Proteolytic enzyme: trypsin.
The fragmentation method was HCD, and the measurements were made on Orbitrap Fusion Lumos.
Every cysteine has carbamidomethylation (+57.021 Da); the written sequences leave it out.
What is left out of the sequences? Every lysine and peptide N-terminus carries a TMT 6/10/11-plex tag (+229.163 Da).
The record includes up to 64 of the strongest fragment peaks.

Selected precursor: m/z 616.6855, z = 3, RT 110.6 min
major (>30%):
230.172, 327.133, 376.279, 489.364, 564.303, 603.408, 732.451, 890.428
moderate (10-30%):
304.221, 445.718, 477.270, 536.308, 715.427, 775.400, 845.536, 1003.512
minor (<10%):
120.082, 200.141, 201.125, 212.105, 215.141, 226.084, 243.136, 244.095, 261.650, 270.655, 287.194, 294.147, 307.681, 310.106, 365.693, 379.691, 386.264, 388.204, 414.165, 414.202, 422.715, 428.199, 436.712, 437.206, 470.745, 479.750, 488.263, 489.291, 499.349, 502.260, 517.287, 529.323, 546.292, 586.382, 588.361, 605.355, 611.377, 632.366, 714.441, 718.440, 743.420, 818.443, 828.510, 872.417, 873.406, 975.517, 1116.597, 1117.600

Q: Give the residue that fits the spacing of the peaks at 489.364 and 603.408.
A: That is a gap of 114.044, so it matches asparagine (N) (residue mass 114.043).

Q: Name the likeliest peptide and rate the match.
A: GW(+3.99)SPNDLLENLK [90%]

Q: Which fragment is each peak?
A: 212.105 int. PN; 215.141 int. LE-CO; 226.084 int. EN-H2O; 230.172 tag ion; 243.136 int. LE; 244.095 int. EN; 287.194 b1; 327.133 int. PND; 376.279 y1; 414.165 int. SPND; 477.270 b2; 489.364 y2; 536.308 a3; 546.292 b3-H2O; 564.303 b3; 586.382 y3-NH3; 603.408 y3; 714.441 y4-H2O; 715.427 y4-NH3; 732.451 y4; 775.400 b5; 828.510 y5-NH3; 845.536 y5; 872.417 b6-H2O; 873.406 b6-NH3; 890.428 b6; 975.517 a7; 1003.512 b7; 1116.597 b8; 1117.600 b8 iso1

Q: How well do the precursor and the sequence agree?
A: The calculated m/z comes out at 616.6804, for an error of +8.2 ppm.

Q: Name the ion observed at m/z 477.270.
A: m/z 477.270: b2, the first 2 residues (GW), charge 1+.